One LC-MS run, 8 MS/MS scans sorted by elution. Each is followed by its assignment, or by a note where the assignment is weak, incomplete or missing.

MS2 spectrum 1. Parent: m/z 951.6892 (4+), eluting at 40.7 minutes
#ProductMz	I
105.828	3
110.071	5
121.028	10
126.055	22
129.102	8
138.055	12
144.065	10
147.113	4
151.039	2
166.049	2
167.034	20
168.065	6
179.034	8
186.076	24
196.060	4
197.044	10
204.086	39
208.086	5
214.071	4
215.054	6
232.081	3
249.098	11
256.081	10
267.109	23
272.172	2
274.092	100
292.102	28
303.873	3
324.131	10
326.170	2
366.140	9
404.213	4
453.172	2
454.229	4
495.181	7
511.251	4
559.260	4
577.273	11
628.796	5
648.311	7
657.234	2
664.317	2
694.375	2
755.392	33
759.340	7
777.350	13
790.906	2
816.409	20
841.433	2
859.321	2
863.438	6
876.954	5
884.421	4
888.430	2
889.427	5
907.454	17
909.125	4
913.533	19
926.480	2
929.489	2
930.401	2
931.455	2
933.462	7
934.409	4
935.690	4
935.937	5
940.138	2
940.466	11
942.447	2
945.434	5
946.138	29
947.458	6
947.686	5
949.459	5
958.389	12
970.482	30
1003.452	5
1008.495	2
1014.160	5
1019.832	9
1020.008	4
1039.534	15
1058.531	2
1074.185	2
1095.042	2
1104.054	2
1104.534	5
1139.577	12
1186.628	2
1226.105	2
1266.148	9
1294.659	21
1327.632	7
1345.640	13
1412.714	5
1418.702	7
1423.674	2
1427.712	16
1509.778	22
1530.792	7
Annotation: H immonium at 110.071, y2 at 272.172, b3 at 366.140, b4 at 453.172, b23^3 at 777.350, b8 at 859.321, y7 at 888.430, parent-64^4 at 935.690, parent-64^4 M+1 at 935.937, y26^3 at 949.459, b9 at 958.389, y8 at 1003.452, y26^2 at 1423.674
Candidate: [+42.0106]-ADHSFSDGVPSDSVEAAKNASNTEKLTDQVM[+15.9949]QNPR [doubtful]

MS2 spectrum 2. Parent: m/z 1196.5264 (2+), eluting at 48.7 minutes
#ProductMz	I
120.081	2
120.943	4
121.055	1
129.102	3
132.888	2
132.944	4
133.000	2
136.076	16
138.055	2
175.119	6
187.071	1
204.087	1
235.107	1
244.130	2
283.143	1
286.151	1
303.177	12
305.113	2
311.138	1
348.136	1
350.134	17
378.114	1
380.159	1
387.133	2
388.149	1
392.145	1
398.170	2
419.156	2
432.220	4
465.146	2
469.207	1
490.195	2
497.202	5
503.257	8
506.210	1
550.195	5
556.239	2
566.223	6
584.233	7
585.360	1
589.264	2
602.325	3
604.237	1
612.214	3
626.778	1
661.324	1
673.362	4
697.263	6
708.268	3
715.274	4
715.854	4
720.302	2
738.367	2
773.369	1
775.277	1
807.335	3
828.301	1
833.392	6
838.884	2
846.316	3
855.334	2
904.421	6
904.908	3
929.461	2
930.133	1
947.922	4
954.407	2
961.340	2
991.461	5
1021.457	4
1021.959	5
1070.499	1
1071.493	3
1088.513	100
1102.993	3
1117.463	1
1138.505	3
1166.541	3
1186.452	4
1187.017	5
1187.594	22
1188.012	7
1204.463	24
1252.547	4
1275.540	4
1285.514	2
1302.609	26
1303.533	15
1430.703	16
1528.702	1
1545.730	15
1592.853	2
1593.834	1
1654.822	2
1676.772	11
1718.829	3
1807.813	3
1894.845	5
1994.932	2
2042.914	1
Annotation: F immonium at 120.081, Y immonium at 136.076, y1 at 175.119, b2 at 187.071, int AY at 235.107, int DK at 244.130, int YF-28 at 283.143, y2-17 at 286.151, y2 at 303.177, int YF at 311.138, b3 at 350.134, int MMD at 378.114, int YFS-18 at 380.159, int YFS at 398.170, y3 at 432.220, int SMMD at 465.146, a4 at 469.207, int MDKD at 490.195, b4 at 497.202, y4 at 503.257, int MMDK at 506.210, a5 at 556.239, b5-18 at 566.223, b5 at 584.233, y5 at 602.325, y6 at 673.362, b6-18 at 697.263, b6 at 715.274, y13^2 at 715.854, y14^2 at 773.369, b7-18 at 828.301, y7 at 833.392, y15^2 at 838.884, b7 at 846.316, y8 at 904.421, y17^2 at 947.922, b8 at 961.340, y9 at 991.461, y18^2 at 1021.457, y18^2 M+1 at 1021.959, y10-18 at 1070.499, y10-17 at 1071.493, y10 at 1088.513, y19^2 at 1102.993, y20^2 at 1138.505, b10-18 at 1186.452, parent-18^2 at 1187.017, b10 at 1204.463, a11 at 1275.540, b11-18 at 1285.514, y12 at 1302.609, b11 at 1303.533, y13 at 1430.703, y14-17 at 1528.702, y14 at 1545.730, y15 at 1676.772, y16 at 1807.813, y17 at 1894.845
Candidate: DAYFSMMDKDVPSAC[+57.0215]AVAEQR isolated at M+1 [confident]
Monoisotopic mass: 2390.0341 Da; Backbone bonds with an ion: 20 of 20; Source protein: A-kinase anchor protein SPHKAP (SPHKAP, Q2M3C7); Protein positions: 343-363

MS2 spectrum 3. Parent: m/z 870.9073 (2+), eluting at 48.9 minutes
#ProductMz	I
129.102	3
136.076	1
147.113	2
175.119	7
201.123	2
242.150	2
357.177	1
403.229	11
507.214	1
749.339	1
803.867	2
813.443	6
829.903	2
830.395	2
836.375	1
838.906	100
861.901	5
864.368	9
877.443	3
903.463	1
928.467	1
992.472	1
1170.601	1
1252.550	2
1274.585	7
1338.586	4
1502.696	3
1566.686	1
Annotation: y1 at 175.119, b2 at 242.150, y3 at 403.229, b4 at 507.214, b6 at 749.339, y7-64 at 813.443, a7 at 836.375, parent-64^2 at 838.906, parent-18^2 at 861.901, b7 at 864.368, y7 at 877.443, y8-64 at 928.467, y8 at 992.472, y10-64 at 1170.601, b11-64 at 1274.585, b11 at 1338.586, b13-64 at 1502.696, b13 at 1566.686
Candidate: LQNEIEDLM[+15.9949]VDVER + a sodium ion in place of a proton (+21.982 Da) (site open) [tentative]

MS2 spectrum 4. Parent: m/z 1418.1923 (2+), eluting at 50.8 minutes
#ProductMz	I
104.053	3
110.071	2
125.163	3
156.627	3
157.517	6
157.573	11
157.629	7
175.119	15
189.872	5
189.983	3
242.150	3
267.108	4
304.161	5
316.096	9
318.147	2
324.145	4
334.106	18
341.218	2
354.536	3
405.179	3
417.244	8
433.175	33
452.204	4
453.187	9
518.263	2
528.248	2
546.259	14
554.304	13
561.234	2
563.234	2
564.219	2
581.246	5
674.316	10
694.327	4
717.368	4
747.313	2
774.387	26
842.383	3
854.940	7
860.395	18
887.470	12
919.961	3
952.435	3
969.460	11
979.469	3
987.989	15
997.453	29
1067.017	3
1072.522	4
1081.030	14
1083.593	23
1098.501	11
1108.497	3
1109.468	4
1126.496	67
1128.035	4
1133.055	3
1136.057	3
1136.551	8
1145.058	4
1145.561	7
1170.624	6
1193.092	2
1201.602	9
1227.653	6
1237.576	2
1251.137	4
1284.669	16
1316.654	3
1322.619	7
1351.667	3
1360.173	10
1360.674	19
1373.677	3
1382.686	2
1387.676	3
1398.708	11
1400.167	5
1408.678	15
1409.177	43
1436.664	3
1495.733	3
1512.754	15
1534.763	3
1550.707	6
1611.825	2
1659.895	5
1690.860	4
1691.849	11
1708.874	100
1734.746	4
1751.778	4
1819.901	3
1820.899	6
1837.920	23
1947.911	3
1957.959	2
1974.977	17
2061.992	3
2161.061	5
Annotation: M immonium at 104.053, H immonium at 110.071, y1 at 175.119, int IQ at 242.150, int HE at 267.108, y2 at 304.161, b3-18 at 316.096, int SMV at 318.147, int WH at 324.145, b3 at 334.106, int VIQ at 341.218, a4 at 405.179, y3 at 417.244, b4 at 433.175, int QWH at 452.204, int WHE at 453.187, a5 at 518.263, b5-18 at 528.248, b5 at 546.259, y4 at 554.304, int QWHE at 581.246, b6 at 674.316, y5 at 717.368, y6 at 774.387, b7-18 at 842.383, y16^2 at 854.940, b7 at 860.395, y7 at 887.470, a8 at 969.460, y18-17^2 at 979.469, y18^2 at 987.989, b8 at 997.453, y19-17^2 at 1072.522, y19^2 at 1081.030, y9 at 1083.593, a9 at 1098.501, b9-18 at 1108.497, b9-17 at 1109.468, b9 at 1126.496, y20-18^2 at 1136.057, y20-17^2 at 1136.551, y20^2 at 1145.058, y20^2 M+1 at 1145.561, y10 at 1170.624, y21-17^2 at 1193.092, y21^2 at 1201.602, y11 at 1227.653, y22^2 at 1251.137, y12 at 1284.669, y23^2 at 1316.654, b11 at 1322.619, y24-17^2 at 1351.667, y24^2 at 1360.173, y24^2 M+1 at 1360.674, y13 at 1398.708, parent-18^2 at 1408.678, parent-17^2 at 1409.177, b12 at 1436.664, y14-17 at 1495.733, y14 at 1512.754, b13 at 1550.707, y15 at 1611.825, y16-18 at 1690.860, y16-17 at 1691.849, y16 at 1708.874, b16-17 at 1734.746, b16 at 1751.778, y17-18 at 1819.901, y17-17 at 1820.899, y17 at 1837.920, b18 at 1947.911, y18-17 at 1957.959, y18 at 1974.977, y19 at 2161.061
Candidate: DSMVIQWHEPVNNGGSPVIGYHLER isolated at M+1 [confident]
Monoisotopic mass: 2833.3606 Da; Backbone bonds with an ion: 23 of 24; Source protein: Titin (TTN, Q8WZ42); Protein positions: 24364-24388

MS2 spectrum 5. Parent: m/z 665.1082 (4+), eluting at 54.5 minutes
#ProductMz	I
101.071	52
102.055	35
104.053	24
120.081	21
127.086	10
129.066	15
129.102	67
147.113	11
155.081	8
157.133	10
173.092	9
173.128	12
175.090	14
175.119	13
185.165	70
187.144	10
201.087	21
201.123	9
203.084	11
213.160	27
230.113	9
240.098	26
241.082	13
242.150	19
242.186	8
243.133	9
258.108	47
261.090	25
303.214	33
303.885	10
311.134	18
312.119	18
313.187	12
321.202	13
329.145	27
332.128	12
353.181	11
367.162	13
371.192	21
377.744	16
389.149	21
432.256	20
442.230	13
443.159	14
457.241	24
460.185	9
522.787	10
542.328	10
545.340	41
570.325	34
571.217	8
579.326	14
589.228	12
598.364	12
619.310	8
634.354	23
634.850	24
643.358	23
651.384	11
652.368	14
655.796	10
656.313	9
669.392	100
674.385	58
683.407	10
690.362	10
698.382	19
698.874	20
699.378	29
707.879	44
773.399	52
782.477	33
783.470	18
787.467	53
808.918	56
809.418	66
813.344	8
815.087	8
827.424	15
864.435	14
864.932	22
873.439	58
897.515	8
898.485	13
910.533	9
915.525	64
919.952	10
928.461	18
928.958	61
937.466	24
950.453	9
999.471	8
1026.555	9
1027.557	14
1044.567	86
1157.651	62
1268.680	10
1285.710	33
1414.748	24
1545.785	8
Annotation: Q immonium at 101.071, E immonium at 102.055, M immonium at 104.053, y1-18 at 129.102, y1 at 147.113, int EA-28 at 173.092, int AM-28 at 175.090, a2 at 185.165, int EA at 201.087, int AM at 203.084, b2 at 213.160, int EQ-28 at 230.113, int EQ-18 at 240.098, int LQ at 242.150, int LK at 242.186, int LE at 243.133, int EQ at 258.108, int ME at 261.090, y2 at 303.214, int EQA-18 at 311.134, int QAL at 313.187, int EQA at 329.145, int EAM at 332.128, int LQE-18 at 353.181, int LQE at 371.192, int MEQ at 389.149, y3 at 432.256, int EQAL at 442.230, int KEQA at 457.241, int QEAM at 460.185, y8^2 at 522.787, y4 at 545.340, y9-18^2 at 570.325, y9^2 at 579.326, y10-18^2 at 634.354, y10-17^2 at 634.850, y10^2 at 643.358, b6-18 at 651.384, b6-17 at 652.368, b6 at 669.392, y5 at 674.385, y11-18^2 at 698.874, y11-18^2 M+1 at 699.378, y11^2 at 707.879, y12^2 at 773.399, b7 at 782.477, y6 at 787.467, y13^2 at 808.918, y13^2 M+1 at 809.418, y20^3 at 815.087, y14-18^2 at 864.435, y14-17^2 at 864.932, y14^2 at 873.439, y7-18 at 897.515, b8 at 910.533, y7 at 915.525, y15-18^2 at 928.461, y15-17^2 at 928.958, y15^2 at 937.466, y8-18 at 1026.555, y8-18 M+1 at 1027.557, y8 at 1044.567, y9 at 1157.651, y10-17 at 1268.680, y10 at 1285.710, y11 at 1414.748, y12 at 1545.785
Candidate: VLKEQALQEAMEQLEQLELERK isolated at M+2 [confident]
Monoisotopic mass: 2654.3949 Da; Backbone bonds with an ion: 17 of 21; Source protein: Switch-associated protein 70 (SWAP70, Q9UH65); Protein positions: 490-511

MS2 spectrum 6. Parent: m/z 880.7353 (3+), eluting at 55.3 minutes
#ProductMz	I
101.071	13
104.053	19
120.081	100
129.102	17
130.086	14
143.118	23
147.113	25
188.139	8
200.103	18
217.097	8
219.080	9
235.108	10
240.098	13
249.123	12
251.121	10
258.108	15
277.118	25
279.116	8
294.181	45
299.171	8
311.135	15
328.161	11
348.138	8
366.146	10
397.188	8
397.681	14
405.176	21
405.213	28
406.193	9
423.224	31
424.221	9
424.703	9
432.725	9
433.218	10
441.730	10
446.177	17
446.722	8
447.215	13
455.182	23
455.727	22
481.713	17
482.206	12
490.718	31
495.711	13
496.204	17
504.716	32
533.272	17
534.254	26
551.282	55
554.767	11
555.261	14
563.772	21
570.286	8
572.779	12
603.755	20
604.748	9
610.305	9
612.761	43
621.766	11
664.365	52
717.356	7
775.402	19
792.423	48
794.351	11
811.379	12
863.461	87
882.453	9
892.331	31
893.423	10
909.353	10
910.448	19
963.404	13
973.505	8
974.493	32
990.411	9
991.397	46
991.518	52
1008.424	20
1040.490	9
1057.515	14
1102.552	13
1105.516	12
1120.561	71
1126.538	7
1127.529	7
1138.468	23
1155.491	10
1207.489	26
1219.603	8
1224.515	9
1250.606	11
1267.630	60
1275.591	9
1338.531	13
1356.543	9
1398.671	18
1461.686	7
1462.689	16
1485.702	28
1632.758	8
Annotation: a1 at 101.071, M immonium at 104.053, F immonium at 120.081, y1-18 at 129.102, y1-17 at 130.086, y1 at 147.113, b2 at 200.103, int FS-18 at 217.097, int SM at 219.080, int FS at 235.108, int EQ-18 at 240.098, int FE-28 at 249.123, int MF-28 at 251.121, int EQ at 258.108, int FE at 277.118, int MF at 279.116, y2 at 294.181, b3-17 at 311.135, b3 at 328.161, int FSM-18 at 348.138, int FSM at 366.146, int FEQ at 405.176, y3-18 at 405.213, y3-17 at 406.193, y3 at 423.224, b8-18^2 at 446.177, b8^2 at 455.182, b9-98^2 at 455.727, b9-18^2 at 495.711, b9-17^2 at 496.204, b9^2 at 504.716, y4-18 at 533.272, y4-17 at 534.254, y4 at 551.282, b11-98^2 at 572.779, b6-98 at 610.305, b11-18^2 at 612.761, b11^2 at 621.766, y5 at 664.365, y6-17 at 775.402, y6 at 792.423, b8-98 at 811.379, y7 at 863.461, b8-17 at 892.331, b8 at 909.353, b9-98 at 910.448, y8-18 at 973.505, y8-17 at 974.493, b9-18 at 990.411, b9-17 at 991.397, y8 at 991.518, b9 at 1008.424, b10-98 at 1057.515, y9-18 at 1102.552, y9 at 1120.561, b10-17 at 1138.468, b10 at 1155.491, b11-18 at 1224.515, y10-17 at 1250.606, y10 at 1267.630, b12-98 at 1275.591, b12-17 at 1356.543, y11 at 1398.671, y12 at 1485.702, y13 at 1632.758
Candidate: QAQRGS[+79.9663]SNVFSMFEQAQIQEFK [leaning]; or QAQRGSS[+79.9663]NVFSMFEQAQIQEFK [doubtful]
Source protein: Myosin regulatory light chain 2, atrial isoform (MYL7, Q01449); Protein positions: 17-38

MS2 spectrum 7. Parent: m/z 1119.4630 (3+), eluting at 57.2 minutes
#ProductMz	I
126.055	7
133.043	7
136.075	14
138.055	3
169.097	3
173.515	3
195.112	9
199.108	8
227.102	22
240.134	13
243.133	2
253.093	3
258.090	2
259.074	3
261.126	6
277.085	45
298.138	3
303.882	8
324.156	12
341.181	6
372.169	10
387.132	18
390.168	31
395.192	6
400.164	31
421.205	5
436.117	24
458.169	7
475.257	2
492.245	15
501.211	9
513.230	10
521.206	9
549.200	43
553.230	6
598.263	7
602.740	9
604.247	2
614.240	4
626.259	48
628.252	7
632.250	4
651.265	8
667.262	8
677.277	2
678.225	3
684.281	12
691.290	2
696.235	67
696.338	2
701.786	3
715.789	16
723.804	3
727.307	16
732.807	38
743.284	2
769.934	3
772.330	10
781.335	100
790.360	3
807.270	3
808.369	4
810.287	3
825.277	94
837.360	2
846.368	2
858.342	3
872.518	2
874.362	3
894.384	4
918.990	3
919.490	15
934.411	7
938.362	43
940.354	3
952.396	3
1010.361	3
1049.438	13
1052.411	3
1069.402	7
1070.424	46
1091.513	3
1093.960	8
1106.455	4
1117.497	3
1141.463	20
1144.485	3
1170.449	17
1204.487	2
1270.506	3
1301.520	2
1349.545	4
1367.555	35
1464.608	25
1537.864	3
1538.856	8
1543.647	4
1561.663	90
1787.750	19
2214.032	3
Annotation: C(cam) immonium at 133.043, Y immonium at 136.075, int PA at 169.097, int PP at 195.112, int TP at 199.108, int PE at 227.102, int PAA at 240.134, y2-18 at 243.133, int DH at 253.093, int C[+57.0215]P at 258.090, int M[+15.9949]E-18 at 259.074, int LM[+15.9949] at 261.126, int M[+15.9949]E at 277.085, int PEA at 298.138, int PEP at 324.156, int TPAA at 341.181, int C[+57.0215]PE at 387.132, int LM[+15.9949]E at 390.168, int PPEA at 395.192, int PAAC[+57.0215] at 400.164, int PEPP at 421.205, b3 at 436.117, int AC[+57.0215]PE at 458.169, int PPPEA at 492.245, y4 at 513.230, a4 at 521.206, b4 at 549.200, int EYLM[+15.9949] at 553.230, int PAAC[+57.0215]PE at 626.259, y5 at 628.252, b5-18 at 678.225, y12^2 at 684.281, b5 at 696.235, y13-18^2 at 723.804, y13^2 at 732.807, y6 at 743.284, y14-18^2 at 772.330, y14^2 at 781.335, b6-18 at 807.270, b6 at 825.277, b7-64 at 874.362, y16^2 at 894.384, b7 at 938.362, y9-18 at 1052.411, b8 at 1069.402, y9 at 1070.424, y20^2 at 1093.960, b9-64 at 1106.455, y10 at 1141.463, y21^2 at 1144.485, b9 at 1170.449, y11 at 1270.506, y12-18 at 1349.545, y12 at 1367.555, y13 at 1464.608, y14-18 at 1543.647, y14 at 1561.663, y16 at 1787.750
Candidate: C[+39.9949]EYLM[+15.9949]ELMTPAAC[+57.0215]PEPPPEAPTEDDHDEL [leaning]

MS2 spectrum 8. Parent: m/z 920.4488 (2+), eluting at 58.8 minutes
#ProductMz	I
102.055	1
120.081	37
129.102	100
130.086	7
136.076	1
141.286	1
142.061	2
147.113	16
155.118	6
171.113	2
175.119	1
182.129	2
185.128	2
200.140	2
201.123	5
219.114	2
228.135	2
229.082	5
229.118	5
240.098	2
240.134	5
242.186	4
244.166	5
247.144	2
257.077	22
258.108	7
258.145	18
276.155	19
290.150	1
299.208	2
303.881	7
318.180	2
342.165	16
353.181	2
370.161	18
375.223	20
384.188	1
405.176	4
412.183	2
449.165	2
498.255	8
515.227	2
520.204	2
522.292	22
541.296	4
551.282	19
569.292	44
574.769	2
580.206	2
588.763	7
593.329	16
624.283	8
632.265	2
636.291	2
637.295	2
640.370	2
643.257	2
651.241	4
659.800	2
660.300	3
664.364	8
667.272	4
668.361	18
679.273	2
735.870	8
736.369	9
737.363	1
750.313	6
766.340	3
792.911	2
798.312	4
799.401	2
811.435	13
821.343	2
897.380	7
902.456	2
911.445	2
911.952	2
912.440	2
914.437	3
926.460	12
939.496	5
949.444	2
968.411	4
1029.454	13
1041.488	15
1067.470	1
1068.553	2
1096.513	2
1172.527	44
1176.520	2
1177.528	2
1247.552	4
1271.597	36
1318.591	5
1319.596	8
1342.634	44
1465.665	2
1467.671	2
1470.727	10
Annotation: -
Candidate: no reliable match

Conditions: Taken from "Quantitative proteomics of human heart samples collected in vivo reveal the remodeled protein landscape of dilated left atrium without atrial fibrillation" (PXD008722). The biological source of the sample is Homo sapiens. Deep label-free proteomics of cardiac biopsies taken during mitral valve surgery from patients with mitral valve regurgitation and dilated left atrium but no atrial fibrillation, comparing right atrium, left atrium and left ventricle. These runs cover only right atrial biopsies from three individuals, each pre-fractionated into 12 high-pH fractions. Sample details: material: right atrium biopsy; clinical group: mitral valve regurgitation; fraction: 10. Protease: trypsin. Spectra were acquired by HCD fragmentation; the instrument was Q Exactive.